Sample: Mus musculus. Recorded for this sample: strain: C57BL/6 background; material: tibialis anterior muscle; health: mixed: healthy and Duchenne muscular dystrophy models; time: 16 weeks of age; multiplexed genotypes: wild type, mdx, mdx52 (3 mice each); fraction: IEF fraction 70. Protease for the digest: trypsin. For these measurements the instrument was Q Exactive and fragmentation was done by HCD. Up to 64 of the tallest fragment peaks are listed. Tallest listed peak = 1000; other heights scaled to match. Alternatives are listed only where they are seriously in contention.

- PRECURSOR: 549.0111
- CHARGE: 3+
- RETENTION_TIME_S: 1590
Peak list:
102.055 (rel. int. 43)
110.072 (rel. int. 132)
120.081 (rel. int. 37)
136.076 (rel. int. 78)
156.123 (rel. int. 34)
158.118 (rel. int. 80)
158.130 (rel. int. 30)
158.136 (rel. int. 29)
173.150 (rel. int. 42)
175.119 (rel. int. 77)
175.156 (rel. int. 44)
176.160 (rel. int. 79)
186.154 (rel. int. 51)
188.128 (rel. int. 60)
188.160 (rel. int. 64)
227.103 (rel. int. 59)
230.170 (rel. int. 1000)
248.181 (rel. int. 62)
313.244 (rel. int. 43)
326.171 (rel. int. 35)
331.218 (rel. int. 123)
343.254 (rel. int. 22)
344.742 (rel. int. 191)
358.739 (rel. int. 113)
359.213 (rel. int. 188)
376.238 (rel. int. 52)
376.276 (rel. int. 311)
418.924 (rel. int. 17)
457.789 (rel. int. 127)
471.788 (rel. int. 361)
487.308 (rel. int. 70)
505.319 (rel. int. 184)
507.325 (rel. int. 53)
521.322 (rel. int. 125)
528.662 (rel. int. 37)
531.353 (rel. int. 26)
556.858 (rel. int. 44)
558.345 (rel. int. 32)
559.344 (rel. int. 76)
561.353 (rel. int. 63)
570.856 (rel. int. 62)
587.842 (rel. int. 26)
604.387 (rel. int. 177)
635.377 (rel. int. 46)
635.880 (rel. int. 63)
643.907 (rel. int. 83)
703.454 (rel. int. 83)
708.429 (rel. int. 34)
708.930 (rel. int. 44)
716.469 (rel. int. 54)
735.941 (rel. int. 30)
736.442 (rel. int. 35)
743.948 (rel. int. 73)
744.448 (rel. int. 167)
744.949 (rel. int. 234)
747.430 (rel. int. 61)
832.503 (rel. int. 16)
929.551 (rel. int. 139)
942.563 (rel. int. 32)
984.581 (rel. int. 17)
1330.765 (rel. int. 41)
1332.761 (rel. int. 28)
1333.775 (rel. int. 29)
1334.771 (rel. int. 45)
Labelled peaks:
m/z 102.055: imm. E
m/z 230.170: whole tag
m/z 326.171: int(PEV)
m/z 331.218: a1
m/z 358.739: b2^2
m/z 359.213: b1
m/z 376.276: y1
m/z 471.788: b4^2
m/z 487.308: y2-H2O
m/z 505.319: y2
m/z 521.322: b5^2
m/z 570.856: b6^2
m/z 604.387: y3
m/z 635.377: b7^2
m/z 635.880: b7^2 isotope
m/z 643.907: y7^2
m/z 703.454: y4
m/z 716.469: b2
m/z 832.503: y5
m/z 929.551: y6
m/z 942.563: b4
What it could be:
  [+229.1629]-EK[+229.1629]PEVVEK[+229.1629] - 0.99
PTMs: a TMT 6/10/11-plex tag on the N-terminus, a TMT 6/10/11-plex tag on K2 and a TMT 6/10/11-plex tag on K8
Molecular formula: C66[13C]12H132N13[15N]3O21
Theoretical neutral mass: 1644.0067 Da
Bond coverage: 7 of 7
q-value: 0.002
Protein match: Titin (Ttn, A2ASS6)
Protein positions: 12701-12708
Protein's organism: Mus musculus
Measured neutral mass: 1644.011 Da
Peptide ends: one end was not made by the enzyme